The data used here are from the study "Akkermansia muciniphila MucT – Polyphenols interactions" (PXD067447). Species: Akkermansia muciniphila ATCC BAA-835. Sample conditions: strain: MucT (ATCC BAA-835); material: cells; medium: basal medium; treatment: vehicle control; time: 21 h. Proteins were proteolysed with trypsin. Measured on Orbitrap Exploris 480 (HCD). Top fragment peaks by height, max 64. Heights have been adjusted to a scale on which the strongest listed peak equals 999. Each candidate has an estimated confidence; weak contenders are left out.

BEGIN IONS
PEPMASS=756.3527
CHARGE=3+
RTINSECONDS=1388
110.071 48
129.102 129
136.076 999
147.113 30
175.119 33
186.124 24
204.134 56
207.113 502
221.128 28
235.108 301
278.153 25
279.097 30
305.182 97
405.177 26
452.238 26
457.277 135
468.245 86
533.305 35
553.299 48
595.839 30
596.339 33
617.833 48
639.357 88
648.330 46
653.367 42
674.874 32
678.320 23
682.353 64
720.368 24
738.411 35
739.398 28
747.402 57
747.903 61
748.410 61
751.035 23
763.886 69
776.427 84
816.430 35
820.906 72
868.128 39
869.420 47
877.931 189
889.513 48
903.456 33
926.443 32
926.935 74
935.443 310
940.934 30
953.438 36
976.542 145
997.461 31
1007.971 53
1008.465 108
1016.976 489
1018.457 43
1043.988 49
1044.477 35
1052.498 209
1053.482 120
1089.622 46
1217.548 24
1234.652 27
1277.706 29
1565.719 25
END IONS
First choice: YAYDNNYEYRVYGKYTGK
Reliability: secure, 99%
Close rivals: n/a
Formula: C105H143N25O32
Calculated mass: 2266.0331 Da
Precursor mass error: +1.4 ppm
Matched intensity: 72%
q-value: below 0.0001
Protein: Lipoprotein (Amuc_0074, B2ULD0)
Species: Akkermansia muciniphila
Peak annotations:
y1-H2O 129.102
imm(Y) 136.076
y1 147.113
y2-H2O 186.124
y2 204.134
a2 207.113
b2 235.108
int(YD) 279.097
y3 305.182
y4 468.245
y5 596.339
y10++ 617.833
y6 653.367
y16+++ 678.320
y11++ 682.353
y12++ 763.886
y7 816.430
y13++ 820.906
y14-NH3++ 869.420
y14++ 877.931
y15-H2O++ 926.443
y15-NH3++ 926.935
y15++ 935.443
y16-H2O++ 1007.971
y16-NH3++ 1008.465
y16++ 1016.976
y17-NH3++ 1043.988
y17++ 1052.498
y10 1234.652
Probably co-isolated: YASTLSIKDSLSAR/2 at m/z 756.41, with y1 175.119, y5 533.305, y6 648.330, y7 776.427, y8 889.513, y9 976.542, y10 1089.622, y12 1277.706